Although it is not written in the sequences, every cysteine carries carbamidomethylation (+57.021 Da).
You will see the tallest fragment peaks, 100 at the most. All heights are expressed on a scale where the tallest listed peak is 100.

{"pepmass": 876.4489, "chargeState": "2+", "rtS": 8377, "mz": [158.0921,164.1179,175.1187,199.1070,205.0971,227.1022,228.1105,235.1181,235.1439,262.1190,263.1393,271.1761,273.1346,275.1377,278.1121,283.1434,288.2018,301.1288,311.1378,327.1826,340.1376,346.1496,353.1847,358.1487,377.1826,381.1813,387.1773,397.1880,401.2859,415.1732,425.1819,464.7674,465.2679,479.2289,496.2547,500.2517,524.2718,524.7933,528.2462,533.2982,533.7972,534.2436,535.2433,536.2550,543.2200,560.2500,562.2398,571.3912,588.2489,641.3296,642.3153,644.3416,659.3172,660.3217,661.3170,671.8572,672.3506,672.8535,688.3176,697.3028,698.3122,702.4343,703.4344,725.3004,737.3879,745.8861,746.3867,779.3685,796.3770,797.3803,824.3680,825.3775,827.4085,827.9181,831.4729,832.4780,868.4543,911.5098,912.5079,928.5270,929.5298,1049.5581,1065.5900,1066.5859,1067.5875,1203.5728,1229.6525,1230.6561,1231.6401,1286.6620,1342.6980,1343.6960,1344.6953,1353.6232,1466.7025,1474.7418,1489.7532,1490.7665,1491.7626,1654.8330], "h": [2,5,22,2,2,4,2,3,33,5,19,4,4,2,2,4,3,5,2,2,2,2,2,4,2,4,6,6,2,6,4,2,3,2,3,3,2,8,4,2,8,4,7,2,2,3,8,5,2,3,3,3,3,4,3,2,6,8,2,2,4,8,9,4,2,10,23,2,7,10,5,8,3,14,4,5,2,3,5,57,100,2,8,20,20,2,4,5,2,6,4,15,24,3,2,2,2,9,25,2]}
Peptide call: VYFGGYHPEMGLLLR
Probability correct: 0.99
Calculated monoisotopic mass: 1750.8865 Da
Mass error: -1.9 ppm
Backbone bonds with an ion: 10 of 14
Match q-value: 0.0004
From protein: Leucine/isoleucine/valine transporter subunit, periplasmic-binding component of ABC superfamily (livK1, Q1LKG9)
Residues: 226-240
Measured neutral mass: 1750.883 Da
Specificity: one end was not made by the enzyme
Fragment annotation: 928.5270: y8; 235.1439: a2; 175.1187: y1; 263.1393: b2; 524.7933: y9-17^2+; 702.4343: y6; 1065.5900: y9; 796.3770: a7; 415.1732: GGYH internal; 571.3912: y5; 262.1190: FGG internal; 824.3680: b7; 528.2462: PEMGL internal; 425.1819: YFGG internal; 358.1487: GYH internal; 1342.6980: y12; 831.4729: y7; 271.1761: y2-17; 288.2018: y2; 911.5098: y8-17; 641.3296: PEMGLL internal; 533.2982: y9^2+; 401.2859: y3; 464.7674: y8^2+; 158.0921: y1-17; 671.8572: y12^2+; 278.1121: GGY internal; 1489.7532: y13

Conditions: The sample material stems from Cupriavidus metallidurans CH34. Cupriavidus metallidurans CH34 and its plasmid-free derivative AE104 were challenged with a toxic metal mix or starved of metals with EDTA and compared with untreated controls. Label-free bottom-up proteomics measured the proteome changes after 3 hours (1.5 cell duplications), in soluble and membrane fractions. Cleaved with trypsin. The fragmentation method was HCD, and the measurements were made on Orbitrap Exploris 480.